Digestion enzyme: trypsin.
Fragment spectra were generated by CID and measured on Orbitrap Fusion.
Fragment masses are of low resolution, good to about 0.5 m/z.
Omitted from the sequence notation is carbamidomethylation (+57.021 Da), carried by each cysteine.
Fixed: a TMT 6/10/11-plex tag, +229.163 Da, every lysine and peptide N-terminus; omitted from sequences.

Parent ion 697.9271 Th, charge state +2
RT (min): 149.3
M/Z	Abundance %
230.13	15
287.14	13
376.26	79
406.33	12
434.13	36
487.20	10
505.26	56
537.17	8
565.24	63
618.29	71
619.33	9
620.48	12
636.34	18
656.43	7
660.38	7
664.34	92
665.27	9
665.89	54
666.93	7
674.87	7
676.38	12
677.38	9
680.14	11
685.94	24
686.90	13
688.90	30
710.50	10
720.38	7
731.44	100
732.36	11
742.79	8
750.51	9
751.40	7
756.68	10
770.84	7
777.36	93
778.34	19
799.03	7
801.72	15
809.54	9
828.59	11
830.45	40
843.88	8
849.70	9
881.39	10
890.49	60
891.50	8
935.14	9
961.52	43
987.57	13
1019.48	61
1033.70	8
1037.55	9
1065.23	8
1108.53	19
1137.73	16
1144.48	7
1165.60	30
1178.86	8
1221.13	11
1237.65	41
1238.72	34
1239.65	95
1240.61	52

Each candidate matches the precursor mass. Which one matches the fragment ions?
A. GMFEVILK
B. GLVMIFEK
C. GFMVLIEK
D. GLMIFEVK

Choose C, GFMVLIEK. The b and y ion matches total 6 for A, 6 for B, 14 for C and 5 for D.

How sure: very high
Peak assignments: 287.14 [b1] | 376.26 [y1] | 406.33 [a2] | 434.13 [b2] | 487.20 [y2-H2O] | 505.26 [y2] | 537.17 [a3] | 565.24 [b3] | 618.29 [y3] | 619.33 [y3 13C] | 636.34 [a4] | 664.34 [b4] | 665.27 [b4 13C] | 688.90 [parent-H2O 2+] | 731.44 [y4] | 732.36 [y4 13C] | 777.36 [b5] | 778.34 [b5 13C] | 830.45 [y5] | 890.49 [b6] | 891.50 [b6 13C] | 961.52 [y6] | 1019.48 [b7] | 1108.53 [y7]